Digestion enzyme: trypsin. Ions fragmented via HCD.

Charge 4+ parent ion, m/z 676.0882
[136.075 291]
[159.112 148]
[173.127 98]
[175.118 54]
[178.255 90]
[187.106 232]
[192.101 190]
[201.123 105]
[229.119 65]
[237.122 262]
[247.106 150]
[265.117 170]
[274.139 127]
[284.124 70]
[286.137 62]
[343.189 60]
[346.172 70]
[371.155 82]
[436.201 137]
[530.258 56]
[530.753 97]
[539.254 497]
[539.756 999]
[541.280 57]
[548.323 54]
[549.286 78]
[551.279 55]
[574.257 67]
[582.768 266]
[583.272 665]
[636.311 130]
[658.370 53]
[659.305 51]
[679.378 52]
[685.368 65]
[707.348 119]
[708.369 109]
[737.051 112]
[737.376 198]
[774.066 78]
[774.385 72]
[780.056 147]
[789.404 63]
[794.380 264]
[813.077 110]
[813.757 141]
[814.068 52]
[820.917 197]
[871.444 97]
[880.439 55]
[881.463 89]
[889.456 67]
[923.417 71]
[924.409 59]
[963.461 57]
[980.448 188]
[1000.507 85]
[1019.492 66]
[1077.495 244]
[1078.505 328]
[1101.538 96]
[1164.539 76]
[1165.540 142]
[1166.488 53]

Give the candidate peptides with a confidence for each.
YTVEGVQFHPESILTEEGHLM[+15.9949]IR
Match probability: 0.99

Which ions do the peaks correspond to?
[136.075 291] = immonium Y
[159.112 148] = ?
[173.127 98] = ?
[175.118 54] = y1+
[178.255 90] = ?
[187.106 232] = ?
[192.101 190] = ?
[201.123 105] = ?
[229.119 65] = ?
[237.122 262] = a2+
[247.106 150] = b2-H2O+
[265.117 170] = b2+
[274.139 127] = ?
[284.124 70] = ?
[286.137 62] = internal VEG
[343.189 60] = y5++
[346.172 70] = b3-H2O+
[371.155 82] = ?
[436.201 137] = ?
[530.258 56] = ?
[530.753 97] = ?
[539.254 497] = ?
[539.756 999] = ?
[541.280 57] = ?
[548.323 54] = y4+
[549.286 78] = ?
[551.279 55] = y9++
[574.257 67] = ?
[582.768 266] = ?
[583.272 665] = ?
[636.311 130] = ?
[658.370 53] = ?
[659.305 51] = ?
[679.378 52] = ?
[685.368 65] = y5+
[707.348 119] = ?
[708.369 109] = ?
[737.051 112] = y19+++
[737.376 198] = ?
[774.066 78] = ?
[774.385 72] = ?
[780.056 147] = y20+++
[789.404 63] = ?
[794.380 264] = ?
[813.077 110] = y21+++
[813.757 141] = ?
[814.068 52] = ?
[820.917 197] = y14++
[871.444 97] = y7+
[880.439 55] = y15-H2O++
[881.463 89] = ?
[889.456 67] = y15++
[923.417 71] = ?
[924.409 59] = ?
[963.461 57] = ?
[980.448 188] = ?
[1000.507 85] = y8+
[1019.492 66] = ?
[1077.495 244] = b19++
[1078.505 328] = ?
[1101.538 96] = y9+
[1164.539 76] = ?
[1165.540 142] = ?
[1166.488 53] = ?

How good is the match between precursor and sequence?
With a calculated m/z of 676.0877, the error comes to +0.7 ppm.

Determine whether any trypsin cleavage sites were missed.
None.

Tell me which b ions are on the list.
b2 and b19.

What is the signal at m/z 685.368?
Peak m/z 685.368 -> y5+: the last 5 residues (HLMIR), charge 1+.